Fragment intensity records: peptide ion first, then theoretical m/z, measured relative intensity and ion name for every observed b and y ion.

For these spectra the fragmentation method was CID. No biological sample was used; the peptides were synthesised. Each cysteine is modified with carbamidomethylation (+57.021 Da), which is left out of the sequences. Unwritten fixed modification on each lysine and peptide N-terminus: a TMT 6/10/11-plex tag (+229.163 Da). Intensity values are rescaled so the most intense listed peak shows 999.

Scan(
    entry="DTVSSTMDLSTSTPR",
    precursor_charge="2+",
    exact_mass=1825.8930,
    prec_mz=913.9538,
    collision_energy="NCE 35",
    mz=np.array([345.1971, 373.2194, 446.2448, 460.2514, 545.3132, 561.2991, 632.3453, 648.3311, 691.3350, 719.3773, 761.4152, 820.4250, 876.4421, 951.4655, 1007.4826, 1066.4924, 1108.5303, 1179.5764, 1195.5624, 1266.6085, 1282.5944, 1367.6561, 1381.6627, 1454.6882, 1482.7104, 1555.7358, 1652.7887]),
    intensity=np.array([240, 10, 130, 20, 160, 30, 120, 80, 20, 70, 999, 60, 80, 60, 70, 869, 70, 80, 110, 50, 260, 20, 110, 10, 260, 30, 20]),
    ann=["b1+", "y3+", "b2+", "y4+", "b3+", "y5+", "b4+", "y6+", "y13++", "b5+", "y7+", "b6+", "y8+", "b7+", "y9+", "b8+", "y10+", "b9+", "y11+", "b10+", "y12+", "b11+", "y13+", "b12+", "y14+", "b13+", "b14+"]
)

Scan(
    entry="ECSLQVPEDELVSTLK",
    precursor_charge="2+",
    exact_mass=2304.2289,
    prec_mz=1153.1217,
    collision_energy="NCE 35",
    mz=np.array([359.2128, 376.2757, 489.3598, 519.2435, 590.4075, 606.2755, 677.4395, 719.3596, 776.5079, 847.4181, 850.4876, 889.5920, 894.0036, 946.4865, 974.0189, 1018.6346, 1133.6615, 1172.5819, 1262.7041, 1287.6089, 1359.7568, 1416.6514, 1458.8253, 1529.7355, 1586.8839, 1628.8040, 1699.9679, 1715.8359, 1787.0000, 1929.9677, 1947.0306]),
    intensity=np.array([20, 100, 60, 40, 60, 50, 160, 110, 70, 599, 10, 70, 10, 739, 30, 250, 50, 40, 10, 230, 999, 50, 170, 60, 70, 100, 40, 20, 30, 60, 50]),
    ann=["b1+", "y1+", "y2+", "b2+", "y3+", "b3+", "y4+", "b4+", "y5+", "b5+", "y13++", "y6+", "y14++", "b6+", "y15++", "y7+", "y8+", "b8+", "y9+", "b9+", "y10+", "b10+", "y11+", "b11+", "y12+", "b12+", "y13+", "b13+", "y14+", "b15+", "y15+"]
)

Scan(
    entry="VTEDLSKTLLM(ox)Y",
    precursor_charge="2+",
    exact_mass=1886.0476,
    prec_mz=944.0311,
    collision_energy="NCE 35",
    mz=np.array([329.2386, 430.2863, 442.2006, 559.3289, 616.3685, 656.3324, 666.8924, 674.3558, 723.4344, 779.9154, 787.4399, 853.4941, 874.4719, 1013.5903, 1100.6223, 1213.7064, 1231.7299, 1328.7333, 1332.7775, 1445.8616, 1457.7759, 1558.9457]),
    intensity=np.array([60, 20, 10, 50, 70, 10, 120, 320, 460, 999, 50, 420, 30, 30, 40, 170, 50, 40, 30, 40, 10, 90]),
    ann=["b1+", "b2+", "y3+", "b3+", "b7++", "y5+", "b8++", "b4+", "b9++", "y11++", "b5+", "b11++", "b6+", "y6+", "y7+", "y8+", "b7+", "y9+", "b8+", "b9+", "y10+", "b10+"]
)

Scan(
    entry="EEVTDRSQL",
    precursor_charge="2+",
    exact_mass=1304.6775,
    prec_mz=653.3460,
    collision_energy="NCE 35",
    mz=np.array([347.1925, 359.2128, 480.2534, 488.2554, 503.2936, 523.7694, 587.3238, 618.3206, 688.3715, 719.3682, 803.3984, 818.4366, 947.4792, 959.4995, 1046.5316]),
    intensity=np.array([10, 170, 350, 370, 819, 130, 679, 50, 180, 150, 999, 340, 260, 10, 10]),
    ann=["y3+", "b1+", "b6++", "b2+", "y4+", "b7++", "b3+", "y5+", "b4+", "y6+", "b5+", "y7+", "y8+", "b6+", "b7+"]
)

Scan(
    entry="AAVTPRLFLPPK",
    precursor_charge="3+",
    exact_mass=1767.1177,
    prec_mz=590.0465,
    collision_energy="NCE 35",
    mz=np.array([237.1679, 285.6943, 301.2073, 372.2444, 376.2757, 413.2608, 469.8029, 471.3128, 472.3125, 473.3285, 543.3371, 550.3631, 570.3813, 572.3605, 598.8895, 599.8791, 648.4055, 649.4133, 683.4653, 696.9319, 698.9475, 734.4661, 830.5338, 943.6178, 1085.6669, 1198.7510]),
    intensity=np.array([43, 185, 100, 71, 342, 442, 43, 157, 43, 285, 185, 14, 999, 314, 114, 342, 114, 114, 114, 29, 128, 471, 43, 100, 14, 86]),
    ann=["y2++", "y3++", "b1+", "b2+", "y1+", "b6++", "b7++", "b3+", "y6++", "y2+", "b8++", "y7++", "y3+", "b4+", "y8++", "b9++", "b10++", "y9++", "y4+", "b11++", "y10++", "y11++", "y5+", "y6+", "b8+", "b9+"]
)

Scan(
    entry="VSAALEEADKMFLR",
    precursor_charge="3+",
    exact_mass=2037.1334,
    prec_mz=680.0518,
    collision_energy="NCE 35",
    mz=np.array([329.2386, 416.2707, 435.2714, 462.2885, 487.3078, 519.8020, 555.3206, 558.3448, 566.3119, 619.8419, 671.4290, 736.9217, 740.9052, 776.4238, 800.4716, 802.4419, 855.4583, 875.9761, 923.5698, 929.5141, 932.5182, 1000.5513, 1038.5968, 1109.6339, 1115.5781, 1709.9094]),
    intensity=np.array([60, 30, 20, 999, 50, 230, 200, 150, 70, 200, 140, 80, 60, 100, 150, 100, 370, 230, 50, 110, 719, 100, 30, 20, 270, 10]),
    ann=["b1+", "b2+", "y3+", "y5++", "b3+", "y6++", "y7++", "b4+", "y4+", "y8++", "b5+", "b10++", "y10++", "y11++", "b6+", "b11++", "y13++", "b12++", "y5+", "b7+", "b13++", "b8+", "y6+", "y7+", "b9+", "y13+"]
)

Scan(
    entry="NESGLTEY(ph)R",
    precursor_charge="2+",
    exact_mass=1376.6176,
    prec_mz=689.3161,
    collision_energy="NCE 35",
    mz=np.array([324.6231, 344.2131, 409.6758, 418.1486, 453.1919, 473.2557, 517.7131, 547.1912, 560.2878, 617.3092, 648.2389, 730.3933, 761.3229, 818.3444, 831.4410, 905.3765, 960.4836, 1034.4191, 1203.5132]),
    intensity=np.array([10, 410, 20, 889, 10, 959, 250, 250, 500, 490, 799, 709, 160, 470, 420, 999, 979, 180, 430]),
    ann=["y4++", "b1+", "y6++", "y2+", "y7++", "b2+", "y8++", "y3+", "b3+", "b4+", "y4+", "b5+", "y5+", "y6+", "b6+", "y7+", "b7+", "y8+", "b8+"]
)